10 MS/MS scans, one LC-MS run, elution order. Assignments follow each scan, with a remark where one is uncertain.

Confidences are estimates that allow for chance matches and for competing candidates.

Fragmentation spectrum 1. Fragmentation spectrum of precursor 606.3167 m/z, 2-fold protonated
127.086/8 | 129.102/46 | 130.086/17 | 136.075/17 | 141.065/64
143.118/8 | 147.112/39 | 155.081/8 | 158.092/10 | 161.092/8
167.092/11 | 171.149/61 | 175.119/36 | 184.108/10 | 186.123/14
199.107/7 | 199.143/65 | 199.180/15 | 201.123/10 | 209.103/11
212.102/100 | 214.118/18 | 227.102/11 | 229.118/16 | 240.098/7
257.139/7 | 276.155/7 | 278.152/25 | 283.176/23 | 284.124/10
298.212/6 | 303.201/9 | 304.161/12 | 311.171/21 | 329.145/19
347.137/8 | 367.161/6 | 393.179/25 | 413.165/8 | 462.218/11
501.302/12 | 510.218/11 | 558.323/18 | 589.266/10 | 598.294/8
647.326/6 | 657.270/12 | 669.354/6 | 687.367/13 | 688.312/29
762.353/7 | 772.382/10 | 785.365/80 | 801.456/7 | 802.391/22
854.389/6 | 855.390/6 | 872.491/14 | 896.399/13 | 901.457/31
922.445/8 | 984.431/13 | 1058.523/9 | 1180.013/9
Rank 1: [Delta:H(2)C(2)]-GGAVVDEGPTGVK, fairly confident, 90%
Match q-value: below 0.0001
Assigned peaks:
mz,ion
129.102,y1-H2O+
130.086,y1-NH3+
141.065,b2+
147.112,y1+
184.108,a3+
212.102,b3+
283.176,a4+
284.124,int EGP
303.201,y3+
311.171,b4+
501.302,y5+
558.323,y6+
669.354,y7-H2O+
687.367,y7+
785.365,y8-NH3+
802.391,y8+
901.457,y9+

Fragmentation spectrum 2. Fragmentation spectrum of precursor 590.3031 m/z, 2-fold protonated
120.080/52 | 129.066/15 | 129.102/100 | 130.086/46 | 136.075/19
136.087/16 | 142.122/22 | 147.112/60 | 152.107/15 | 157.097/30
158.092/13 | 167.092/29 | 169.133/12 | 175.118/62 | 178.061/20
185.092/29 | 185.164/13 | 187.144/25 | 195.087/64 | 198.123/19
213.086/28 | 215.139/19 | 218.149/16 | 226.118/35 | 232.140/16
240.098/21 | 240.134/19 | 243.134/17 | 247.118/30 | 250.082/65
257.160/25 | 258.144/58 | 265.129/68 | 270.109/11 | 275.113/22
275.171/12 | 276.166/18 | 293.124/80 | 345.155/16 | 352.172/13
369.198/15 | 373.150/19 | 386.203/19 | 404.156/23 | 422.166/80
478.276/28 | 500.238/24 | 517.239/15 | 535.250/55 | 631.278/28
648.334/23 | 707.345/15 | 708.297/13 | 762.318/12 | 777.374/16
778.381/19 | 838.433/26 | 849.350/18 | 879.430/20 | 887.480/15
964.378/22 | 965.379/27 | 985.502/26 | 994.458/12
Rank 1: [Delta:H(2)C(2)]-EHELLEQQK, tentative, 60%
Assigned peaks:
mz,ion
129.102,y1-H2O+
130.086,y1-NH3+
147.112,y1+
257.160,y2-H2O+
258.144,y2-NH3+
265.129,a2+
275.113,b2-H2O+
275.171,y2+
293.124,b2+
386.203,y3-NH3+
404.156,b3-H2O+
422.166,b3+
517.239,b4-H2O+
535.250,b4+
648.334,b5+
777.374,b6+
887.480,y7+

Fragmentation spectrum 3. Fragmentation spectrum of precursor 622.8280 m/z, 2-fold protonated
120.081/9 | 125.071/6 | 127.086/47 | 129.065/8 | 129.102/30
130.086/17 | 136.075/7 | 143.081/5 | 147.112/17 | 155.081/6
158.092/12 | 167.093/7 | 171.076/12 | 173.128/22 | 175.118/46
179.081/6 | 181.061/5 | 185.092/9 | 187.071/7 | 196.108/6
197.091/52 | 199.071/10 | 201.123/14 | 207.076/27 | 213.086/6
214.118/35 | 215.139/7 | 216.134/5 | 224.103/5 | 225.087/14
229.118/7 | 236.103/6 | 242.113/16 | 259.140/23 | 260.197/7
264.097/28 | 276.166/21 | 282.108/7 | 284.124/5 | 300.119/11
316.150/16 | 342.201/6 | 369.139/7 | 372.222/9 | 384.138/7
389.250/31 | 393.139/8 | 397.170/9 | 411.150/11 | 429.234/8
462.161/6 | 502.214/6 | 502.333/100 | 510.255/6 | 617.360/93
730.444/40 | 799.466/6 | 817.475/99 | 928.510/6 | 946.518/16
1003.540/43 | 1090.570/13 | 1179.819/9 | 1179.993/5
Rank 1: [Delta:H(2)C(2)]-QSGESIDIITR, fairly confident, 85%
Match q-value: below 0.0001
Assigned peaks:
mz,ion
127.086,a1+
155.081,b1+
158.092,y1-NH3+
173.128,int SI-CO
175.118,y1+
187.071,int GE
201.123,int SI
214.118,a2+
215.139,int IT
224.103,b2-H2O+
225.087,b2-NH3+
229.118,int ID
242.113,b2+
259.140,y2-NH3+
276.166,y2+
282.108,b3-NH3+
316.150,int SID
342.201,int IDI
372.222,y3-NH3+
389.250,y3+
411.150,b4-NH3+
429.234,int SIDI
502.333,y4+
617.360,y5+
730.444,y6+
799.466,y7-H2O+
817.475,y7+
928.510,y8-H2O+
946.518,y8+
1003.540,y9+
1090.570,y10+

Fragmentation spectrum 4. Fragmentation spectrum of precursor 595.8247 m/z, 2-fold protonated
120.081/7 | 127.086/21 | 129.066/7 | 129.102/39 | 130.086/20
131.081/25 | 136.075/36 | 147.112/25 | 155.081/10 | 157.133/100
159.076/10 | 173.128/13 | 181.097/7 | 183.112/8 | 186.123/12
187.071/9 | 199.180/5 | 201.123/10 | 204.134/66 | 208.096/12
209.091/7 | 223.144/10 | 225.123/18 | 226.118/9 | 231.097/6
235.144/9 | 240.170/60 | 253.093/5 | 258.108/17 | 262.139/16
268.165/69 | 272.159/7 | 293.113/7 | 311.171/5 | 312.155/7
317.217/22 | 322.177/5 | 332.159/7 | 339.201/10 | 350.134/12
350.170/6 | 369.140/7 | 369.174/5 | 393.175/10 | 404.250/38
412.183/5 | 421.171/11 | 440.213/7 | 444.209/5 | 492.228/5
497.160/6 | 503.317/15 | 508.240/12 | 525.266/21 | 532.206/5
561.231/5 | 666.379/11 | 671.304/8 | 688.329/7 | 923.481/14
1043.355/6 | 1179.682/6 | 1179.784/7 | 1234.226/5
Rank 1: [Delta:H(2)C(2)]-LQAGEYVSLGK, fairly confident, 90%
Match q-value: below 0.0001
Assigned peaks:
mz,ion
129.066,int AG
129.102,y1-H2O+
130.086,y1-NH3+
136.075,immonium Y
147.112,y1+
159.076,int GE-CO
173.128,int SL-CO
183.112,int SL-H2O
186.123,y2-H2O+
187.071,int GE
201.123,int SL
204.134,y2+
240.170,a2+
258.108,int AGE
268.165,b2+
293.113,int EY
317.217,y3+
322.177,b3-NH3+
332.159,int YVS-H2O
339.201,b3+
350.134,int GEY
350.170,int YVS
404.250,y4+
421.171,int AGEY
503.317,y5+
508.240,b5-NH3+
525.266,b5+
666.379,y6+
671.304,b6-NH3+
688.329,b6+
923.481,y9+

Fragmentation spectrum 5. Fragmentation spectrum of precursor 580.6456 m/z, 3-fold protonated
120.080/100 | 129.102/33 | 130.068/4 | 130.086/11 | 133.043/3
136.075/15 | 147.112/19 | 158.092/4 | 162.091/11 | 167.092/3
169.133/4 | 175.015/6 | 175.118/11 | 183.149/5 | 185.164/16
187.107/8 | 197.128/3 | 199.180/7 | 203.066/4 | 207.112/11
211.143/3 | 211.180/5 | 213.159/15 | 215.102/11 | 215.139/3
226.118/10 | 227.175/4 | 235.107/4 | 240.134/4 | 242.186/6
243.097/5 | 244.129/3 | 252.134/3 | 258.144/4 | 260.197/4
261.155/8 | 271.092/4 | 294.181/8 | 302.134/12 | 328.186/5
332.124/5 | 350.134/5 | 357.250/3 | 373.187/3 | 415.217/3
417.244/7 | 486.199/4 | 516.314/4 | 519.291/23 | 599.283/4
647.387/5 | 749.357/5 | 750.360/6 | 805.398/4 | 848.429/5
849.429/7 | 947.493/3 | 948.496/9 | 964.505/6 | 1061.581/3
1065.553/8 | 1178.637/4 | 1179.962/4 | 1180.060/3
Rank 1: FSDVLLTTSEKPQFK, confident, 99%
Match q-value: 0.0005
Cleavage: one end was not made by the enzyme
Assigned peaks:
mz,ion
120.080,immonium F
129.102,y1-H2O+
130.086,y1-NH3+
147.112,y1+
207.112,a2+
235.107,b2+
294.181,y2+
302.134,int SDV
328.186,int DVL
332.124,b3-H2O+
350.134,b3+
373.187,int PQF
415.217,int SDVL
519.291,y4+
647.387,y5+
964.505,b9+
1065.553,y9+
1178.637,y10+

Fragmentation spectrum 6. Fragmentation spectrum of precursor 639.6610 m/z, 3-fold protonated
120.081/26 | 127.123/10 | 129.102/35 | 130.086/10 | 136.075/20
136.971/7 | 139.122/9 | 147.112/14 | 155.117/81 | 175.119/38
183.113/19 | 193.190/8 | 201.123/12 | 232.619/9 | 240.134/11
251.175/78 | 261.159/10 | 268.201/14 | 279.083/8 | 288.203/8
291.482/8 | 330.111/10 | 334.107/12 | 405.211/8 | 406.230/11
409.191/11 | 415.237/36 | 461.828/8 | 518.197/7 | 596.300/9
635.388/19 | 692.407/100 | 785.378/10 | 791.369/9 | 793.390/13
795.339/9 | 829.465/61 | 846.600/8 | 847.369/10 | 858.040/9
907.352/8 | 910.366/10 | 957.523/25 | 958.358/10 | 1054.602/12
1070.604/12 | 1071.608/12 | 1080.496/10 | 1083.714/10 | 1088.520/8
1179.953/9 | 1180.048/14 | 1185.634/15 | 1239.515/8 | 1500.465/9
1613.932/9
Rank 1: [Delta:H(2)C(2)]-LKGEM[Oxidation]MDLQHGSLFLR, tentative, 50%; else [Delta:H(2)C(2)]-LKGEMM[Oxidation]DLQHGSLFLR, doubtful, 35%
The doubt is over which residue is modified.
Assigned peaks (first sequence):
mz,ion
120.081,immonium F
175.119,y1+
183.113,int SL-H2O
201.123,int SL
251.175,b2-NH3+
261.159,int LF
268.201,b2+
279.083,int M[Oxidation]M
288.203,y2+
334.107,int GEM[Oxidation]
405.211,int GSLF
406.230,y7-H2O++
415.237,y7++
635.388,y5+
692.407,y6+
829.465,y7+
847.369,b7+
957.523,y8+
1070.604,y9+
1071.608,y9+ M+1
1088.520,b9+
1185.634,y10+

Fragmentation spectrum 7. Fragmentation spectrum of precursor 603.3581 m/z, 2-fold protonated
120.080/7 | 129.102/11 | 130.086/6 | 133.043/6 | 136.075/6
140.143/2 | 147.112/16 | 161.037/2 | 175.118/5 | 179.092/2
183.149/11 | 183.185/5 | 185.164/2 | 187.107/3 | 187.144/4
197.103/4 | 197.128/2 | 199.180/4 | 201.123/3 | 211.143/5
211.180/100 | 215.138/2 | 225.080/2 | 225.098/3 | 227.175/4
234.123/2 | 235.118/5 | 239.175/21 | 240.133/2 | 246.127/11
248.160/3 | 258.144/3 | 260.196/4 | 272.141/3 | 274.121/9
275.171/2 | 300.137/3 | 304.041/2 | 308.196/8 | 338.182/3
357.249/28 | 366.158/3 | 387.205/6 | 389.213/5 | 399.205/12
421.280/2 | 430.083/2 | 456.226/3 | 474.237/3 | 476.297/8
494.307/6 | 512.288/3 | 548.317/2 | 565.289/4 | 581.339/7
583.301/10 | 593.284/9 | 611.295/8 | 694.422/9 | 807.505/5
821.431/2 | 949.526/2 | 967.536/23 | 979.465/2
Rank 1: [Delta:H(2)C(2)]-VIC[Carbamidomethyl]ILSHPIK, fairly confident, 85%
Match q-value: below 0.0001
Assigned peaks:
mz,ion
129.102,y1-H2O+
130.086,y1-NH3+
133.043,immonium C(cam)
147.112,y1+
183.149,int PI-CO
197.103,int SH-CO
199.180,int IL-CO
201.123,int LS
211.143,int PI
211.180,a2+
225.098,int SH
227.175,int IL
235.118,int HP
239.175,b2+
246.127,int IC[Carbamidomethyl]-CO
260.196,y2+
274.121,int IC[Carbamidomethyl]
338.182,int LSH
357.249,y3+
387.205,int IC[Carbamidomethyl]I
399.205,b3+
474.237,int C[Carbamidomethyl]ILS
476.297,y4-H2O+
494.307,y4+
512.288,b4+
581.339,y5+
694.422,y6+
807.505,y7+
949.526,y8-H2O+
967.536,y8+

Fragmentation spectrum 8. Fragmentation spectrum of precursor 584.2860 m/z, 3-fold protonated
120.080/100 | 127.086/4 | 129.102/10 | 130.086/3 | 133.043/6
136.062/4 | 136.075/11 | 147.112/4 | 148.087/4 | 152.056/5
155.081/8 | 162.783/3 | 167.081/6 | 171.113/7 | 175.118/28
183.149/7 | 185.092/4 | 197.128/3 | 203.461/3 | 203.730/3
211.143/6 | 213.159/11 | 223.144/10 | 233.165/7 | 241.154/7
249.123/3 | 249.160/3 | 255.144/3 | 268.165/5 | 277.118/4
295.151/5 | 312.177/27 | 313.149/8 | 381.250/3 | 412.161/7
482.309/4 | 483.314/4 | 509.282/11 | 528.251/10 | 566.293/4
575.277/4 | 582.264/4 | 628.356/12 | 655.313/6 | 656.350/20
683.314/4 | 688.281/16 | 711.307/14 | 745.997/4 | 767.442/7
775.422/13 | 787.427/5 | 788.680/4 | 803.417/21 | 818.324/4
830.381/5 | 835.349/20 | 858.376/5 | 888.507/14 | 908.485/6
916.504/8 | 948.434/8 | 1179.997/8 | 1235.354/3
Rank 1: RPPSAFFLFC[Carbamidomethyl]SEHR, confident, 99%
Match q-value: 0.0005
Assigned peaks:
mz,ion
120.080,immonium F
133.043,immonium C(cam)
167.081,int PS-H2O
175.118,y1+
185.092,int PS
255.144,b5++
295.151,y2-NH3+
312.177,y2+
509.282,b5+
528.251,y4+
628.356,a6+
656.350,b6+
688.281,y5+
775.422,a7+
803.417,b7+
818.324,y6-NH3+
835.349,y6+
888.507,a8+
916.504,b8+
948.434,y7+

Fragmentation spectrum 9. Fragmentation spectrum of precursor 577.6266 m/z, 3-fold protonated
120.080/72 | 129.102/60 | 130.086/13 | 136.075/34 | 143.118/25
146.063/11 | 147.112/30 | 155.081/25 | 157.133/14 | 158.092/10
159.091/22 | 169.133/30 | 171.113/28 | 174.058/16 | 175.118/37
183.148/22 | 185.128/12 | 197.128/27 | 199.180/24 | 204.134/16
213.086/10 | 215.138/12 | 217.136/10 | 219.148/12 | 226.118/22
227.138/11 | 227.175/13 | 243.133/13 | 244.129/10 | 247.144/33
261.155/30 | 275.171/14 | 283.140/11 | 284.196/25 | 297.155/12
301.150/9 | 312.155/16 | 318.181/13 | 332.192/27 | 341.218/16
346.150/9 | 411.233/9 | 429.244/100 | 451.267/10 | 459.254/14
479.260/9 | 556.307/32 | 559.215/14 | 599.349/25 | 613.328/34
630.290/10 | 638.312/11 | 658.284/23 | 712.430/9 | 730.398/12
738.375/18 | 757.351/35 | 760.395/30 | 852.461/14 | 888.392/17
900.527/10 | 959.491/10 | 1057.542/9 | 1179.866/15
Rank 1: unknown

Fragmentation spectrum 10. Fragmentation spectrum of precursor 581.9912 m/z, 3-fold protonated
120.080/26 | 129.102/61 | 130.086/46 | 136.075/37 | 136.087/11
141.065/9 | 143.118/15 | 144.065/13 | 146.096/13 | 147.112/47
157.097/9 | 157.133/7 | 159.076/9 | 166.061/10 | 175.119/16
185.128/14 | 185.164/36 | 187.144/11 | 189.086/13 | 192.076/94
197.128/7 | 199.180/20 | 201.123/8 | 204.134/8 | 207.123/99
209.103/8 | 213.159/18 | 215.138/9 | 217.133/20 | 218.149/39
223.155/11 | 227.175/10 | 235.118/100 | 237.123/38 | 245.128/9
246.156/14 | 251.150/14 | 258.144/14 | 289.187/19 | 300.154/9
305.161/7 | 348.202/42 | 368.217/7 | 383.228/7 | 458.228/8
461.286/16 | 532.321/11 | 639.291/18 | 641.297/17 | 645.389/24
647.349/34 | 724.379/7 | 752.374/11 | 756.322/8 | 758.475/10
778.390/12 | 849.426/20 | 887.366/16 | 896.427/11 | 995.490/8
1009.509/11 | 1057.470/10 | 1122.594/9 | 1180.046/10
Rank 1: [Delta:H(2)C(2)]-AHLLADMAHISGLVAAK, fairly confident, 85%
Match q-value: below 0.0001
Assigned peaks:
mz,ion
129.102,y1-H2O+
130.086,y1-NH3+
147.112,y1+
157.133,int LA-CO
185.128,int LA
185.164,int LV-CO
199.180,int LL-CO
201.123,y2-NH3+
207.123,a2+
209.103,int AH
213.159,int LV
218.149,y2+
223.155,int HL-CO
227.175,int LL
235.118,b2+
251.150,int HL
258.144,int ISG
289.187,y3+
300.154,int LAD
348.202,b3+
461.286,b4+
532.321,b5+
645.389,y7+
647.349,b6+
758.475,y8+
778.390,b7+
849.426,b8+

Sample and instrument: Sample: Homo sapiens. Sample conditions: strain: OCI-AML5; material: cells. The enzyme used for digestion was trypsin. The spectra come from Q Exactive HF, and fragmentation was by HCD.